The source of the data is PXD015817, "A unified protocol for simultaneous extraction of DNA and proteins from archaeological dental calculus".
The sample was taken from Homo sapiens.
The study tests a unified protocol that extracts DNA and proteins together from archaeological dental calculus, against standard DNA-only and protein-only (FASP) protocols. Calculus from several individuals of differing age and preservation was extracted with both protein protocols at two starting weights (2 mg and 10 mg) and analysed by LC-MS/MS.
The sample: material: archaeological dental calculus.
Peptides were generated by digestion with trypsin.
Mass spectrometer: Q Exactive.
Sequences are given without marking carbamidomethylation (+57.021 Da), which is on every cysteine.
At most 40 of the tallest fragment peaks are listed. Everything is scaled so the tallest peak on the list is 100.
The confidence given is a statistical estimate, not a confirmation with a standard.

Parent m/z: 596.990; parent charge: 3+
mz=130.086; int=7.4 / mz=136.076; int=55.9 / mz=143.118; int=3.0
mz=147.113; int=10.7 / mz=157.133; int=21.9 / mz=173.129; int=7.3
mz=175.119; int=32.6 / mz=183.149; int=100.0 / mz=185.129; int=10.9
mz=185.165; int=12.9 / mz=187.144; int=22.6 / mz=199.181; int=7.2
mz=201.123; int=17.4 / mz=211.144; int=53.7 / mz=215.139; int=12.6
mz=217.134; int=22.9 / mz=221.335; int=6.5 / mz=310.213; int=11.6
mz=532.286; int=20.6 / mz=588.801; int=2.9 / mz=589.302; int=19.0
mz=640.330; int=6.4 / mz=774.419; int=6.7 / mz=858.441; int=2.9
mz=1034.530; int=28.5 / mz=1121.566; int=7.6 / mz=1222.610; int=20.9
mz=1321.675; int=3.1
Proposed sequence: SGIPIVTSPYQ(+0.98)IHFTK (confidence 85%)
Modified residues: deamidation on Q11 | Intensity explained: 32% | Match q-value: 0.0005 | Species: Homo sapiens
Labelled peaks: 130.086 [y1-NH3], 136.076 [immonium Y], 147.113 [y1], 310.213 [internal PIV], 532.286 [y4], 774.419 [y6], 1034.530 [y8], 1121.566 [y9], 1222.610 [y10], 1321.675 [y11]